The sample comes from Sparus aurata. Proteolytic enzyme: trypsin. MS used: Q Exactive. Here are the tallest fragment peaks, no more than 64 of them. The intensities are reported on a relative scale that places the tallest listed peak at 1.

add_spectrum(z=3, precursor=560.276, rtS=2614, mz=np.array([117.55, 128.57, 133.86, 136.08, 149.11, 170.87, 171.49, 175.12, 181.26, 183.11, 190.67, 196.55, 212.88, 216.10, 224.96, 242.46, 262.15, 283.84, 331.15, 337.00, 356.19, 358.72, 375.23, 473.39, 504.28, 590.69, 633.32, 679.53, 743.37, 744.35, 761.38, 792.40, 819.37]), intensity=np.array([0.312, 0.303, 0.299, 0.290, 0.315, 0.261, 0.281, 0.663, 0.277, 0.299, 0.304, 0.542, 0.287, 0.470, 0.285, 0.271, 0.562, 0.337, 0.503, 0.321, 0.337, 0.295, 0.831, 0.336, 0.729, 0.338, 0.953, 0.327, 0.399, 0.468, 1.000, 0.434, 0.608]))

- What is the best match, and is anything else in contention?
  NPHVQDQVQEELSR, 99%

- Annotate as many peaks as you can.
  175.12 is y1, 262.15 is y2, 331.15 is b3-H2O, 356.19 is int QVQ, 375.23 is y3, 504.28 is y4, 633.32 is y5, 743.37 is y6-H2O, 744.35 is y6-NH3, 761.38 is y6, 819.37 is b7

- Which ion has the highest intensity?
  What appears at m/z 761.38 is y6, namely the last 6 residues (QEELSR), charge 1+.

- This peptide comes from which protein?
  Cytochrome P450 2K1-like (LOC115574775, A0A671YLX0), residues 330 to 343.

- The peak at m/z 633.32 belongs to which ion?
  The ion observed at m/z 633.32 is y5. It represents the last 5 residues (EELSR), charge 1+.